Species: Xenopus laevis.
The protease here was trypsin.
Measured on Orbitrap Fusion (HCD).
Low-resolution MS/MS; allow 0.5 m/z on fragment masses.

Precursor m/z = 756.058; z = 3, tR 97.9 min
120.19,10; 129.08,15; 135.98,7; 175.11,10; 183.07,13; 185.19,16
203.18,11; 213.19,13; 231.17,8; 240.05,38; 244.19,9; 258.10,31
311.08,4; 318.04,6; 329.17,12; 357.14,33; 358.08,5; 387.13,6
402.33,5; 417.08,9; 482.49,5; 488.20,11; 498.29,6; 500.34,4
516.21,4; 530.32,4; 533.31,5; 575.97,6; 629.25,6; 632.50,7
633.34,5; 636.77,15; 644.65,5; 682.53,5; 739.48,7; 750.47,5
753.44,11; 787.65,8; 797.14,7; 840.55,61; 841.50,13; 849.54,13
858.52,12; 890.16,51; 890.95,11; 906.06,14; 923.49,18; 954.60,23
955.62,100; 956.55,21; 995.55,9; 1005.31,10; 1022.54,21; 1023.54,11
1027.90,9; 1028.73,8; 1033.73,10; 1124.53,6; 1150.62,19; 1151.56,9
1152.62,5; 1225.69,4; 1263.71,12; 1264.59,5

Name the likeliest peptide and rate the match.
(ac)-ASGVMVSDDVIKVFNEMKVR
Probability correct: 99%
Could also be: -

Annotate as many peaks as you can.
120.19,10 F immonium; 129.08,15 unassigned; 135.98,7 unassigned; 175.11,10 y1; 183.07,13 b2-H2O; 185.19,16 unassigned
203.18,11 unassigned; 213.19,13 unassigned; 231.17,8 unassigned; 240.05,38 b3-H2O; 244.19,9 unassigned; 258.10,31 b3
311.08,4 unassigned; 318.04,6 unassigned; 329.17,12 a4; 357.14,33 b4; 358.08,5 b4 isotope; 387.13,6 unassigned
402.33,5 y3; 417.08,9 unassigned; 482.49,5 unassigned; 488.20,11 b5; 498.29,6 unassigned; 500.34,4 unassigned
516.21,4 y4-NH3; 530.32,4 unassigned; 533.31,5 y4; 575.97,6 y9++; 629.25,6 unassigned; 632.50,7 y10++
633.34,5 unassigned; 636.77,15 unassigned; 644.65,5 unassigned; 682.53,5 unassigned; 739.48,7 y12++; 750.47,5 unassigned
753.44,11 unassigned; 787.65,8 unassigned; 797.14,7 y13++; 840.55,61 y14++; 841.50,13 unassigned; 849.54,13 unassigned
858.52,12 b16-H2O++; 890.16,51 y15++; 890.95,11 unassigned; 906.06,14 unassigned; 923.49,18 y7; 954.60,23 unassigned
955.62,100 y16++; 956.55,21 unassigned; 995.55,9 unassigned; 1005.31,10 y17++; 1022.54,21 y8; 1023.54,11 y8 isotope
1027.90,9 unassigned; 1028.73,8 unassigned; 1033.73,10 y18++; 1124.53,6 unassigned; 1150.62,19 y9; 1151.56,9 y9 isotope
1152.62,5 unassigned; 1225.69,4 unassigned; 1263.71,12 y10; 1264.59,5 y10 isotope